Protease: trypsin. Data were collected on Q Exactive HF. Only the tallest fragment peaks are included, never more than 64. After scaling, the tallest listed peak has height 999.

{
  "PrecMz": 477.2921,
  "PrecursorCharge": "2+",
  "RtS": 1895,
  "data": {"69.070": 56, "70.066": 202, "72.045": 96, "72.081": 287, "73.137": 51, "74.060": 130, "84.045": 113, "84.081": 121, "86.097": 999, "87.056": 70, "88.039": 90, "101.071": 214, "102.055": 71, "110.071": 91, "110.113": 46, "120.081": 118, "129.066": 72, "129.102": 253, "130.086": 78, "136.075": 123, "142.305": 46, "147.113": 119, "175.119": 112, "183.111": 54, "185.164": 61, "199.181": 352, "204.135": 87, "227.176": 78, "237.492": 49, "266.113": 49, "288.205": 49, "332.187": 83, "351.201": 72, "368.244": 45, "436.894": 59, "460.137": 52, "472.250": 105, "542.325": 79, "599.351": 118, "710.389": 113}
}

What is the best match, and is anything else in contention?
LIQGPLQGK (99%)

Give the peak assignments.
immonium P at 70.07 | immonium Q-NH3 at 84.05 | immonium K-NH3 at 84.08 | immonium L/I at 86.10 | immonium Q at 101.07 | y1-H2O at 129.10 | y1-NH3 at 130.09 | y1 at 147.11 | a2 at 199.18 | y2 at 204.14 | b2 at 227.18 | y3 at 332.19 | y5 at 542.33 | y6 at 599.35 | y7-NH3 at 710.39

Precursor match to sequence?
Using the theoretical m/z of 477.2926, one obtains an error of -1.0 ppm.